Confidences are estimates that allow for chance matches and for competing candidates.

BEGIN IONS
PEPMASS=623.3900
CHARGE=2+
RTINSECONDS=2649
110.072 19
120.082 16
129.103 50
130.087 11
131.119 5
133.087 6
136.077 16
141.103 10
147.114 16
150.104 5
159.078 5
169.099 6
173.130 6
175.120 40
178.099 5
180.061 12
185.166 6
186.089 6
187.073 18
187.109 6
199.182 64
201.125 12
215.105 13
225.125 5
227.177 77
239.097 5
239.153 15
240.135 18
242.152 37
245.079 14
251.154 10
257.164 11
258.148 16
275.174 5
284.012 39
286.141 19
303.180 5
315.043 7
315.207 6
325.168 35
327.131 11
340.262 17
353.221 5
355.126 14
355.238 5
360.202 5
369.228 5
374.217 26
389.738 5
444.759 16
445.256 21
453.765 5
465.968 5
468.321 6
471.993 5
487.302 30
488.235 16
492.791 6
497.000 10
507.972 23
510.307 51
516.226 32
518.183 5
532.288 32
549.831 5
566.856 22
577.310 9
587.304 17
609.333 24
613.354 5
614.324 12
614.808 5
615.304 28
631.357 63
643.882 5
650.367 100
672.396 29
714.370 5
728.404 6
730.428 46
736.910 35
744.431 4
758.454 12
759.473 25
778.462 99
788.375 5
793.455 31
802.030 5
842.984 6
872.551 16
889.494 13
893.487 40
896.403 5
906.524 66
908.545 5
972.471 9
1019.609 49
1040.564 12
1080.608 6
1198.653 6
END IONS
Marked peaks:
- 175.12: y1+ +R
- 303.18: y2+ +Q
- 374.22: y3+ +A
- 487.30: y4+ +I
- 650.37: y5+ +Y
- 778.46: y6+ +K
- 389.74: y6++
- 906.52: y7+ +Q
- 453.77: y7++
- 1019.61: y8+ +L
- 510.31: y8++
- 227.18: b2+ +LL
- 340.26: b3+ +L
- 468.32: b4+ +Q
- 889.49: y7-NH3+
- 445.26: y7-NH3++
- 199.18: a2+
- 242.15: int LQ
- 257.16: int QK
- 355.24: int LLQ
- 136.08: imm. Y
Call: LLLQKYIAQR
Match confidence: 0.99
Formula: C58H100N16O14
Matched intensity: 40%
Bond coverage: 8 of 9
From protein: Myosin light chain kinase 3 (MYLK3, Q32MK0)
Taxon: Homo sapiens
Residues the ladder does not order: none

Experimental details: Sample from Homo sapiens. Peptide fragmentation: HCD.